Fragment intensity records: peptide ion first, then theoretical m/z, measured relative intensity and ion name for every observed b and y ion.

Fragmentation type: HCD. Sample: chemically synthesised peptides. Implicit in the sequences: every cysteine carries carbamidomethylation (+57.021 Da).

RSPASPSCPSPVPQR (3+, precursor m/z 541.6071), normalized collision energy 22
200.619[8] y3++, 244.140[2] b2,
298.679[14] y5++, 342.177[11] b7++,
390.722[84] y7++, 400.230[19] y3,
412.230[5] b4, 422.193[18] b8++,
470.737[25] y8++, 499.262[34] b5,
514.235[33] b10++, 562.779[11] y10++,
596.352[81] y5, 612.296[7] b12++,
683.347[27] b7, 780.436[100] y7,
843.378[68] b8, 940.467[3] y8,
1027.463[7] b10, 1223.584[3] b12

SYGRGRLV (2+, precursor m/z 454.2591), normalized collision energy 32
118.086[38] y1, 231.170[17] y2,
251.103[41] b2, 300.701[7] y5++,
308.124[7] b3, 329.211[17] y6++,
339.178[100] b6++, 387.271[3] y3,
395.720[21] b7++, 410.743[10] y7++,
444.293[55] y4, 464.225[17] b4,
521.247[7] b5, 657.415[10] y6

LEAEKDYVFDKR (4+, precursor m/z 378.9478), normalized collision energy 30
152.111[3] y2++, 175.119[23] y1,
209.624[2] y3++, 243.134[9] b2,
283.158[18] y4++, 303.214[100] y2,
314.171[2] b3, 332.692[6] y5++,
414.224[5] y6++, 418.241[34] y3,
424.219[8] y10+++, 467.233[2] y11+++,
471.738[6] y7++, 535.785[10] y8++,
565.309[76] y4, 600.306[5] y9++,
635.825[4] y10++, 664.378[15] y5,
827.441[6] y6, 942.468[9] y7

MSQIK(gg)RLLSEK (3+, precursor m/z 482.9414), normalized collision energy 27
147.113[4] y1, 219.080[5] b2,
276.155[1] y2, 347.138[2] b3,
363.187[4] y3, 373.232[2] y6++,
476.271[2] y4, 494.301[7] y7++,
542.818[1] b8++, 550.843[15] y8++,
586.334[4] b9++, 614.872[29] y9++,
650.856[1] b10++, 658.388[100] y10++

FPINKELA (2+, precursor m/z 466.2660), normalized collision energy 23
203.139[4] y2, 245.128[11] b2,
344.205[3] y6++, 358.213[5] b3,
365.200[3] b6++, 392.732[100] y7++,
421.742[24] b7++, 460.277[2] y4,
574.320[14] y5, 600.350[3] b5,
687.404[27] y6, 729.393[8] b6,
784.456[17] y7, 842.477[5] b7

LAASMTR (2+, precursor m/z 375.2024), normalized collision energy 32
175.119[43] y1, 185.128[31] b2,
276.167[5] y2, 407.207[7] y3,
494.239[29] y4, 565.276[100] y5,
636.313[74] y6

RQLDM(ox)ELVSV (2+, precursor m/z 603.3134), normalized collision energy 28
118.086[12] y1, 205.118[90] y2,
285.167[2] b2, 304.187[5] y3,
330.660[4] b5++, 395.182[35] b6++,
398.251[5] b3, 451.724[21] b7++,
501.258[7] b8++, 513.278[12] b4,
544.774[10] b9++, 660.313[8] b5,
789.356[96] b6, 902.440[91] b7,
1001.508[100] b8, 1088.541[8] b9

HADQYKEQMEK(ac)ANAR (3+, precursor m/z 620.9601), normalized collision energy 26
175.119[2] y1, 209.103[43] b2,
246.156[2] y2, 324.130[12] b3,
360.199[9] y3, 431.236[22] y4,
436.698[15] b7++, 452.189[9] b4,
500.728[15] b8++, 566.248[12] b9++,
601.342[30] y5, 623.814[12] y10++,
630.769[10] b10++, 705.346[12] y11++,
715.822[9] b11++, 730.384[44] y6,
743.347[9] b6, 751.341[5] b12++,
769.375[19] y12++, 808.362[3] b13++,
826.888[100] y13++, 861.425[39] y7,
862.407[88] y14++, 989.483[18] y8,
1000.448[3] b8, 1118.526[18] y9

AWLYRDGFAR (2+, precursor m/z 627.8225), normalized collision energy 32
175.119[100] y1, 258.124[89] b2,
283.140[89] y5++, 371.208[11] b3,
450.246[89] y4, 565.273[22] y5,
805.399[56] b6, 1080.526[22] b9

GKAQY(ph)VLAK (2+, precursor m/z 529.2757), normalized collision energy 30
147.113[27] y1, 186.124[50] b2,
218.150[25] y2, 257.161[11] b3,
314.628[1] b5++, 331.234[13] y3,
364.162[1] b6++, 385.219[3] b4,
420.704[1] b7++, 430.302[8] y4,
436.717[5] y7++, 500.765[15] y8++,
628.249[7] b5, 673.332[20] y5,
727.317[15] b6, 801.391[23] y6,
840.402[16] b7, 872.428[100] y7,
911.439[12] b8

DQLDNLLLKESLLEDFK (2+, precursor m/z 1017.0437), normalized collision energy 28
147.113[33] y1, 244.093[87] b2,
294.181[100] y2, 357.177[21] b3,
409.208[42] y3, 472.204[18] b4,
538.251[35] y4, 586.247[14] b5,
651.335[26] y5, 699.331[60] b6,
781.445[42] y13++, 812.415[40] b7,
838.959[19] y14++, 851.451[33] y7,
895.501[38] y15++, 925.499[27] b8,
959.530[48] y16++, 980.494[60] y8,
1108.589[68] y9, 1182.636[14] b10,
1221.672[80] y10, 1334.757[65] y11,
1447.841[26] y12, 1739.906[32] b15

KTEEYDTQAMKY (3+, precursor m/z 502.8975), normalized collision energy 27
182.081[26] y1, 221.112[1] y3++,
230.150[5] b2, 256.630[6] y4++,
310.176[52] y2, 320.660[5] y5++,
326.153[1] b5++, 359.193[8] b3,
371.184[11] y6++, 383.666[4] b6++,
434.190[21] b7++, 441.217[35] y3,
488.235[44] b4, 498.219[3] b8++,
512.254[100] y4, 533.738[3] b9++,
640.312[31] y5, 651.298[38] b5,
663.306[3] b11++, 741.360[16] y6,
766.325[92] b6, 856.387[5] y7,
867.373[20] b7, 995.432[8] b8,
1066.469[6] b9, 1197.509[6] b10

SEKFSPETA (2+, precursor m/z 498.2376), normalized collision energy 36
191.103[100] y2, 217.082[24] b2,
290.142[1] b5++, 338.669[10] b6++,
345.177[13] b3, 403.190[2] b7++,
417.198[13] y4, 453.714[1] b8++,
492.245[35] b4, 504.230[3] y5,
579.277[75] b5, 676.330[5] b6,
779.393[8] y7, 805.373[22] b7